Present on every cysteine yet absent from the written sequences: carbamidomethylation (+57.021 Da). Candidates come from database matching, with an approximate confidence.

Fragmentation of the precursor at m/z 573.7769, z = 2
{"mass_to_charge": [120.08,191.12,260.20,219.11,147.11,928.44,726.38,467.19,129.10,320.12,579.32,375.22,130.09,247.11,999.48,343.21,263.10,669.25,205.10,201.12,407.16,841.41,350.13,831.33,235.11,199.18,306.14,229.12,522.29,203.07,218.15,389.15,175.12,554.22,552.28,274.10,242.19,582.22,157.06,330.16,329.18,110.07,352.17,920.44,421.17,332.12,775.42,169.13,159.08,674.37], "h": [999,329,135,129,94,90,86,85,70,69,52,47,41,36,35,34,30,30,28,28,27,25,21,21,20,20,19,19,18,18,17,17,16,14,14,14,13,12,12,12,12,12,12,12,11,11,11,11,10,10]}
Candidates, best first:
- FASDFGFDIK (0.99)
Formula: C55H75N11O16; Precursor mass error: -0.1 ppm; Backbone bonds with an ion: 9 of 9; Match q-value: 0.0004; Neutral mass: 1145.539 Da
Fragment matches: 120.08 -> imm F; 129.10 -> y(1)-H2O; 130.09 -> y(1)-NH3; 147.11 -> y(1); 159.08 -> AS internal; 191.12 -> a(2); 201.12 -> DI-CO internal; 203.07 -> SD internal; 205.10 -> FG internal; 219.11 -> b(2); 229.12 -> DI internal; 235.11 -> DF-CO internal; 242.19 -> y(2)-H2O; 260.20 -> y(2); 263.10 -> DF internal; 274.10 -> ASD internal; 306.14 -> b(3); 320.12 -> DFG internal; 332.12 -> SDF-H2O internal; 350.13 -> SDF internal; 352.17 -> FGF internal; 375.22 -> y(3); 407.16 -> SDFG internal; 421.17 -> b(4); 467.19 -> DFGF internal; 522.29 -> y(4); 579.32 -> y(5); 726.38 -> y(6); 841.41 -> y(7); 928.44 -> y(8); 999.48 -> y(9)

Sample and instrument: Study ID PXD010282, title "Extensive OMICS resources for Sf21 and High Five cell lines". The study covers Spodoptera frugiperda and Trichoplusia ni. Experimental condition: strain: Sf21; material: cells; extract: tryptic peptides, high pH reversed-phase prefractionated; method: MaxQuant Andromeda peak list, HCD FTMS. Enzyme used for proteolysis: trypsin. Fragment peaks have been charge-reduced to 1+ wherever their charge could be determined.